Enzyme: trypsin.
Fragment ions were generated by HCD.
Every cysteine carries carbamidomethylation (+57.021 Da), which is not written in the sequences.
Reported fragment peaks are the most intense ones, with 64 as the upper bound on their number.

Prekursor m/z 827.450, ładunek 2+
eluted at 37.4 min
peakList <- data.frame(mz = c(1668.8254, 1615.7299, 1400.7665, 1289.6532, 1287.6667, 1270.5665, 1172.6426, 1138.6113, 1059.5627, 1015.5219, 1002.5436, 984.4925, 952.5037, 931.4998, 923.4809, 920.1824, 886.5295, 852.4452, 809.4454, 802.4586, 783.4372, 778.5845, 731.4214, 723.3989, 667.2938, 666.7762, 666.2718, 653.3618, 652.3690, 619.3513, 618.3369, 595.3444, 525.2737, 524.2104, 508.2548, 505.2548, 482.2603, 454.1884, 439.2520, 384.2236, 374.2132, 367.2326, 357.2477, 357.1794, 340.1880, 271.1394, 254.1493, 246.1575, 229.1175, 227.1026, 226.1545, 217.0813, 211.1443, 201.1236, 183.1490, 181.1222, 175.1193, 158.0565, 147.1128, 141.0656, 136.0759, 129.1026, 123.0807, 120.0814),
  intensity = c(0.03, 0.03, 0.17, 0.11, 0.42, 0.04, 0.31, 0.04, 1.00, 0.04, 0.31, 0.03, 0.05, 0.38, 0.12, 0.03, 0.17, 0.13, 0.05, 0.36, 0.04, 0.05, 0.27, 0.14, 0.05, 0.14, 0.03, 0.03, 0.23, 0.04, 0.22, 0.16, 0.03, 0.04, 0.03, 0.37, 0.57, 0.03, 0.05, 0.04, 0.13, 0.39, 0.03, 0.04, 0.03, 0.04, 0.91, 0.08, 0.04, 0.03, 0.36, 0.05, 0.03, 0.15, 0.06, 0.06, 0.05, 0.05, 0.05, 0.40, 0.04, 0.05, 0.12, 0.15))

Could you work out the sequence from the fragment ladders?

The precursor sits at m/z 827.450 with charge 2+, so the neutral mass is 1652.885 Da.

For the y series, read from the C-terminus and start from water plus a proton (19.018):
y1 175.1193: +156.1015 = R
y2 246.1575: +71.0382 = A
y3 374.2132: +128.0557 = Q
y4 505.2548: +131.0416 = M
y5 618.3369: +113.0821 = L/I
y6 731.4214: +113.0845 = L/I
y7 802.4586: +71.0372 = A
y8 931.4998: +129.0412 = E
y9 1002.5436: +71.0438 = A
y10 1059.5627: +57.0191 = G
y11 1172.6426: +113.0799 = L/I
y12 1287.6667: +115.0241 = D
y13 1400.7665: +113.0998 = L/I
The whole peptide (MH+) lies 253.13 above the last y ion, matching a gap (residues unknown)

b series, N-terminal end first, starting from the mass of a proton (1.007):
b1 141.0656: +140.0583 = P with the terminal +43.01
b2 254.1493: +113.0837 = L/I
b3 367.2326: +113.0833 = L/I
b4 482.2603: +115.0277 = D
b5 595.3444: +113.0841 = L/I
b6 652.3690: +57.0246 = G
b7 723.3989: +71.0299 = A
b8 852.4452: +129.0463 = E
b9 923.4809: +71.0357 = A

Match: (carb)-PILDLGAEALIMQAR, calculated mass 1652.892 Da. The ladders do not distinguish L from I.

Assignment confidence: high
Peak identities:
  141.07 b1
  175.12 y1
  201.12 LD-CO internal
  226.15 a2
  229.12 LD internal
  246.16 y2
  254.15 b2
  367.23 b3
  374.21 y3
  482.26 b4
  505.25 y4
  595.34 b5
  618.34 y5
  652.37 b6
  723.40 b7
  731.42 y6
  802.46 y7
  852.45 b8
  923.48 b9
  931.50 y8
  1002.54 y9
  1059.56 y10
  1172.64 y11
  1287.67 y12
  1400.77 y13